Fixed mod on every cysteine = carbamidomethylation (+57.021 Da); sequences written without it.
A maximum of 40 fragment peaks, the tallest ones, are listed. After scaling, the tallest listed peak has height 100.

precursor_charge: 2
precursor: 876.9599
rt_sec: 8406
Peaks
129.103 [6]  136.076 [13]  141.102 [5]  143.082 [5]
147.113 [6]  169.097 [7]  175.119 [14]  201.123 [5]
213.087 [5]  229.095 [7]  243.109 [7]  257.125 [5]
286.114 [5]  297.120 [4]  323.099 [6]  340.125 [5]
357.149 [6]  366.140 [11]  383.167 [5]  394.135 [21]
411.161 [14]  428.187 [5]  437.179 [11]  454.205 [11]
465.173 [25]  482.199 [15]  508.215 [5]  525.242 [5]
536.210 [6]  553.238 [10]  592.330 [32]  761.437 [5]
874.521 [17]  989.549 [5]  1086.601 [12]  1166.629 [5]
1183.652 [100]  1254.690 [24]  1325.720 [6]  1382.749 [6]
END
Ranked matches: {"AANNGAAPPDLSLMALAR": "very high, 99%"}
Formula: C74H125N23O24S
Precursor mass error: +3.6 ppm
Matched intensity: 69%
Backbone bonds with an ion: 11 of 17
Protein match: Cytochrome c domain-containing protein (cyc-1, Q18853)
Protein positions: 139-156
Precursor neutral mass: 1751.905 Da
Residues the ladder does not order: S12-A17
Fragment ions: y1 +R = 175.12; y7 = 761.44; y8 +L = 874.52; y9 +D = 989.55; y10 +P = 1086.60; y11 +P = 1183.65; y11 2+ = 592.33; y12 +A = 1254.69; y13 +A = 1325.72; y14 +G = 1382.75; b2 +AA = 143.08; b3 +N = 257.13; b5 +NG = 428.19; y11-NH3 = 1166.63; b5-NH3 = 411.16; b6-NH3 = 482.20; b7-NH3 = 553.24; internal AP-CO = 141.10; internal AP = 169.10; internal LS = 201.12; internal PD = 213.09; internal NN = 229.10; internal NGA = 243.11; internal NNG = 286.11

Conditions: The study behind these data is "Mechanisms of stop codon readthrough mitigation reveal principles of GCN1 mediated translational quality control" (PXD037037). The study's record names Caenorhabditis elegans and Homo sapiens. The peptides come from proteins digested with trypsin. The mass spectrometer used was Q Exactive HF, with HCD as the fragmentation method.